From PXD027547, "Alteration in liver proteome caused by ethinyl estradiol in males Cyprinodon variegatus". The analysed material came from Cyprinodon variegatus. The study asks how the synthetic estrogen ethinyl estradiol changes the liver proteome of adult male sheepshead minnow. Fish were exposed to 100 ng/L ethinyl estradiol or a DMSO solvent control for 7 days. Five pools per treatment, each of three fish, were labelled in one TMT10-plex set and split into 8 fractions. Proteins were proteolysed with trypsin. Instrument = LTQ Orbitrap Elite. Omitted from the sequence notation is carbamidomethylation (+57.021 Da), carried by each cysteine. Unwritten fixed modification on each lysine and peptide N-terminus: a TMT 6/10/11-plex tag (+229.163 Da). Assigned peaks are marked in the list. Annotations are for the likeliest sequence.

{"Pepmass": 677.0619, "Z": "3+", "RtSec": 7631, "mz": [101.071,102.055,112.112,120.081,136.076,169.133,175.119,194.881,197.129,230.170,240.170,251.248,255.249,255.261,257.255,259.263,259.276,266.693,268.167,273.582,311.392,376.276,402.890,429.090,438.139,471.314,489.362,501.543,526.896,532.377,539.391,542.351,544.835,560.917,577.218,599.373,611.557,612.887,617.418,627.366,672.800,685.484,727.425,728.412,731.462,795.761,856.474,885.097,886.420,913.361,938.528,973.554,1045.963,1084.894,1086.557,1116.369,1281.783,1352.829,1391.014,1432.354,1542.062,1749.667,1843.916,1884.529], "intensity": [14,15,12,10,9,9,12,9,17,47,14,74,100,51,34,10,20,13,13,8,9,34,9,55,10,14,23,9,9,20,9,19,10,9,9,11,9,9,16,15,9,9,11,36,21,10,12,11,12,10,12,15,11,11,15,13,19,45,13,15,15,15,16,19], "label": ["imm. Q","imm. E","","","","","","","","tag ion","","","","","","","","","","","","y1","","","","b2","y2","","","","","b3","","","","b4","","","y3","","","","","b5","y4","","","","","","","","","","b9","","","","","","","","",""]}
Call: IQAGEGETAVLNQLK
Posterior probability: 99%
Mods: only the fixed ones
Formula: C83[13C]8H155N21[15N]2O28
Precursor mass error: +0.9 ppm
Cleavages seen: 9 of 14
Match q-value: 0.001
Stretches of unproven order: I1-Q2, G6-A9, V10-L11